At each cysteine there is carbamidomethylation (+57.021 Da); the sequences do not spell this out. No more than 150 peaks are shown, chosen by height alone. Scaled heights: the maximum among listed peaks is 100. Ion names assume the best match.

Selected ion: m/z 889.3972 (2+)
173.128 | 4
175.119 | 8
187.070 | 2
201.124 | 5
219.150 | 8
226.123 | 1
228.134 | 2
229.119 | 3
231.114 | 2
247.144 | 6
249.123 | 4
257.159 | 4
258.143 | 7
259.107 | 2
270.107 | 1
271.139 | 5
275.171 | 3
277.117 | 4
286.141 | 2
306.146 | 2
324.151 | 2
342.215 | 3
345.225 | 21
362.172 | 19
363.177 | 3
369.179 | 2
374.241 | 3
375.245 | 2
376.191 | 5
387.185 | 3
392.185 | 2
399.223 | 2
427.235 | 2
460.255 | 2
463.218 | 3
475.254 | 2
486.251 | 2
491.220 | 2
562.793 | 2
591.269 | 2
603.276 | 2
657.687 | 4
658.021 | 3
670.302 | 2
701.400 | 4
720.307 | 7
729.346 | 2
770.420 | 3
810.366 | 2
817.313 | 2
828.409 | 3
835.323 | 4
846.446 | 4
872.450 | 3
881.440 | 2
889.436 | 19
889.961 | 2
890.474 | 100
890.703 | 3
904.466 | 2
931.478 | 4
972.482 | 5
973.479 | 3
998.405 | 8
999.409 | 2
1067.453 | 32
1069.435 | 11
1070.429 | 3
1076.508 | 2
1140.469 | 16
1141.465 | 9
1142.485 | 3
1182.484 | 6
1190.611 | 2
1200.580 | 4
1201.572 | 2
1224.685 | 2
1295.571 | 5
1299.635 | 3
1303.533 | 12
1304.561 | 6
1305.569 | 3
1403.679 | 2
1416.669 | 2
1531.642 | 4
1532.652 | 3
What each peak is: 175.119 = y1 +R, 591.269 = y4 +QCQ, 720.307 = y5 +E, 998.405 = y7 +YD, 1069.435 = y8 +A, 1140.469 = y9 +A, 1303.533 = y10 +Y, 1531.642 = y12 +DL, 247.144 = b2 +FV, 362.172 = b3 +D, 475.254 = b4 +L, 817.313 = y6-H2O, 219.150 = a2, 306.146 = int. YAA, 463.218 = int. DLYA, 363.177 = b3 M+1, 999.409 = y7 M+1, 1141.465 = y9 M+1, 1532.652 = y12 M+1
Suggested sequence: FVDLYAAYDEQCQR
Certainty: confident
Other candidates: none close
Mods: only the fixed ones
Calculated monoisotopic mass: 1776.7777 Da
Precursor mass error: +1.2 ppm
Matched intensity: 26%
Backbone bonds with an ion: 9 of 13
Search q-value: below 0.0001
From protein: DNA 3'-5' helicase (uvrD, Q1LK20)
Protein's organism: Cupriavidus metallidurans

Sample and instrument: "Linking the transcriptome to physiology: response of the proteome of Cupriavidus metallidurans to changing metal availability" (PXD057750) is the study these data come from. The sample originates from Cupriavidus metallidurans CH34. The sample: medium: Tris-buffered mineral salt medium with sodium gluconate. Digestion protease: trypsin. Instrument used: Orbitrap Exploris 480. Fragmentation used: HCD.